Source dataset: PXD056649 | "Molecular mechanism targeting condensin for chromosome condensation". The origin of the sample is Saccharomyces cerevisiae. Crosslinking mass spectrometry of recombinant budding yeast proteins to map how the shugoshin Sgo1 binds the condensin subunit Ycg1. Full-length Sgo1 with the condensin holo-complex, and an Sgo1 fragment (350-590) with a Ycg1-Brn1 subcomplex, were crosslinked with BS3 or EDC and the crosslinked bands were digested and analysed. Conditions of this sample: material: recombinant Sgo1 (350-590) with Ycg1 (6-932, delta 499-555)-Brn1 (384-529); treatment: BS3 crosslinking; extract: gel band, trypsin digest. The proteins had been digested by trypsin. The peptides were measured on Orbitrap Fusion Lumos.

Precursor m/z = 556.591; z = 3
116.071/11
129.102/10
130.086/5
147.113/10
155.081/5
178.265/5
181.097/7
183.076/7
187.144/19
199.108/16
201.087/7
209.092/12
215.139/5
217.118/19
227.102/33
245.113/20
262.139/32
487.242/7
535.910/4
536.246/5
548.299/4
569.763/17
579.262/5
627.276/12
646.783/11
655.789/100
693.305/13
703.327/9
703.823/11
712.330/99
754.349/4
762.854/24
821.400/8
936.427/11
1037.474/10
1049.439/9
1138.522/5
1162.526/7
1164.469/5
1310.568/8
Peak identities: a1 (116.071); y1-18 (129.102); y1-17 (130.086); y1 (147.113); int TI-28 (187.144); int TI (215.139); a2 (217.118); b2-18 (227.102); b2 (245.113); y2 (262.139); b10-18^2+ (536.246); y10^2+ (569.763); y5 (579.262); y11^2+ (627.276); y12-18^2+ (646.783); y12^2+ (655.789); y6 (693.305); y13-18^2+ (703.327); b13^2+ (703.823); y13^2+ (712.330); y14^2+ (762.854); y7 (821.400); y8 (936.427); y9 (1037.474); y10 (1138.522); y12 (1310.568)
Ranking: {"[+42.0106]-TTIGDTTDKNTTDDK": 0.80, "something else": 0.20}